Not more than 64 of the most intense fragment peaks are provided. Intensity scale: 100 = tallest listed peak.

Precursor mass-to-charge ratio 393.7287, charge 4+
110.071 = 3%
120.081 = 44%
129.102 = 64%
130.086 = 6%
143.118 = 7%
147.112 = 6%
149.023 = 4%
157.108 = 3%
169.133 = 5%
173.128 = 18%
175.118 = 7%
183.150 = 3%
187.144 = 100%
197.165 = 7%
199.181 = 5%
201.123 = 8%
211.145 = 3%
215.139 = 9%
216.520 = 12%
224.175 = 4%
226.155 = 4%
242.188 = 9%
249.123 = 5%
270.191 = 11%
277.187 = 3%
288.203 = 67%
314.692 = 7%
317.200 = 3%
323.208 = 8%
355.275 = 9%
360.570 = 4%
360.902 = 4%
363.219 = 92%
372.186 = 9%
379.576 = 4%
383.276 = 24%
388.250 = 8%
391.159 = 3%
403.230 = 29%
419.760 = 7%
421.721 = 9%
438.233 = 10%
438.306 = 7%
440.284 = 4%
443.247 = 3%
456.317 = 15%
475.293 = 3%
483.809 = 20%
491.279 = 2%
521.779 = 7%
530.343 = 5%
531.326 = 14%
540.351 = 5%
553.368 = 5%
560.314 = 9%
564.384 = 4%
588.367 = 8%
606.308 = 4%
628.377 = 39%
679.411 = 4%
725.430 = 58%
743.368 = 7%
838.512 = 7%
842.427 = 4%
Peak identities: 147.11 y1; 491.28 y4; 606.31 y5; 743.37 y6; 372.19 y6(2+); 842.43 y7; 421.72 y7(2+); 521.78 y9(2+); 270.19 b2; 383.28 b3; 530.34 b4; 129.10 y1-18; 130.09 y1-17; 355.28 a3; 110.07 imm H; 120.08 imm F
Call: RILFSIVHDKSEK, 99%
PTMs: none
Chemical formula: C71H118N20O20
Mass error: +1.6 ppm
Backbone bonds with an ion: 8 of 12
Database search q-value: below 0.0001
Order not fixed by the main ion series: R1-I2, S5-I6, K10-E12
Probably co-isolated: TLKLPPKDLR [z=3] - 175.12 y1; 215.14 b2; 288.20 y2; 403.23 y3; 456.32 b4; 531.33 y4; 553.37 b5; 628.38 y5; 725.43 y6; 838.51 y7

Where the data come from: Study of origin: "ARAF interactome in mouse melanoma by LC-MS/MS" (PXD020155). Derived from Mus musculus. Recorded for this sample: strain: NRAS-mutated mouse melanoma cells; material: cultured melanoma cells; medium: HAM F-12 with 10% fetal bovine serum; extract: anti-ARAF immunoprecipitation, on-bead tryptic digest. Proteolysis was carried out with trypsin. Instrument and fragmentation method: Q Exactive HF-X, HCD.